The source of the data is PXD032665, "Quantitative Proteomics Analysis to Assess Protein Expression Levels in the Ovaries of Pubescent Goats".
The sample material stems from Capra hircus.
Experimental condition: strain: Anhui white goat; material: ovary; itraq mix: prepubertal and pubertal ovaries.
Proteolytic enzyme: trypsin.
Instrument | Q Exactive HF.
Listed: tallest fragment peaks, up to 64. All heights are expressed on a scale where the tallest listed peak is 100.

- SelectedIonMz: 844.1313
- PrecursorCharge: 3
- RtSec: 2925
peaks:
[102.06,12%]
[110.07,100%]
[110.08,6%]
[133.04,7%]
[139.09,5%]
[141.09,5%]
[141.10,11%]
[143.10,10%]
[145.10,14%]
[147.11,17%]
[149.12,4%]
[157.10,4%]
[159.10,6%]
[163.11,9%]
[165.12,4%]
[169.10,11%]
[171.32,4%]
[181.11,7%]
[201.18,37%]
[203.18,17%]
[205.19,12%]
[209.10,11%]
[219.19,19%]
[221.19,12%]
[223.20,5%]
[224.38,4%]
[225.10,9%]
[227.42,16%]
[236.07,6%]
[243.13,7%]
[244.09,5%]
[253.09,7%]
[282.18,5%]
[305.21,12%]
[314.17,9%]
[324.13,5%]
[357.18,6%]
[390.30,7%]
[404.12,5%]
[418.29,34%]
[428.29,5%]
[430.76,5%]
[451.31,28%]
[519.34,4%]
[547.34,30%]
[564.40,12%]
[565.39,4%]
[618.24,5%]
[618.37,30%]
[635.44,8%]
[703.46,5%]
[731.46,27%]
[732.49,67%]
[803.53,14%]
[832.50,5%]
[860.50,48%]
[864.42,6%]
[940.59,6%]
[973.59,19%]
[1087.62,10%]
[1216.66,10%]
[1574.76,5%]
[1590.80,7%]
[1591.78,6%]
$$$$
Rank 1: [+304.2054]-LEALELNEC[+57.0215]VDHAPALK[+304.2054]
Probability correct: 0.99
Modified residues: an iTRAQ 8-plex tag on the N-terminus, carbamidomethylation on C9 and an iTRAQ 8-plex tag on K17
Chemical formula: C97[13C]14H184N28[15N]2O34S
Calculated mass: 2529.3722 Da
Precursor mass error: -0.1 ppm
Backbone bonds with an ion: 14 of 16
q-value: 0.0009
Protein match: Glutathione S-transferase omega (LOC102190016, A0A452E5X4)
Precursor neutral mass: 2529.372 Da
Peaks accounted for: immonium E (102.06) | immonium H (110.07) | immonium C(cam) (133.04) | internal AP-CO (141.10) | internal AP (169.10) | internal HA-CO (181.11) | internal HA (209.10) | internal DH-CO (225.10) | internal LE (243.13) | internal DH (253.09) | internal PAL (282.18) | tag ion (305.21) | internal EAL (314.17) | internal DHA (324.13) | a1 (390.30) | b1 (418.29) | y1 (451.31) | a2 (519.34) | b2 (547.34) | y2 (564.40) | b3 (618.37) | y3 (635.44) | a4 (703.46) | b4 (731.46) | y4 (732.49) | y5 (803.53) | a5 (832.50) | b5 (860.50) | b12^2 (864.42) | y6 (940.59) | b6 (973.59) | b7 (1087.62) | b8 (1216.66) | b11 (1590.80)